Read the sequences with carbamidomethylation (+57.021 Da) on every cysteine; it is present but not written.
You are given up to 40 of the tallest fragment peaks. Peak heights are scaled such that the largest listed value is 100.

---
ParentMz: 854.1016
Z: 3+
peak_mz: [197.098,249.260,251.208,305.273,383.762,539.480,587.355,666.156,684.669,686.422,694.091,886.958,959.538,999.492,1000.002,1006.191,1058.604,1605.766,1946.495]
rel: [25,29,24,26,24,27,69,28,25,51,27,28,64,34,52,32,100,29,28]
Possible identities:
1. AAAAQDEITGDGTTTVVCLVGELLR (0.60)
Labelled peaks:
mz,ion
1058.604,y9+
587.355,y5+
959.538,y8+
686.422,y6+
886.958,y17-H2O++

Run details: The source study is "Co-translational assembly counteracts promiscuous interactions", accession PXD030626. Sample species: Saccharomyces cerevisiae. Sample conditions: material: affinity pull-down eluate. Enzyme: trypsin. For these measurements the instrument was Orbitrap Fusion Lumos. Multiply charged fragments may be listed at their singly charged m/z, since the data were charge-deconvoluted.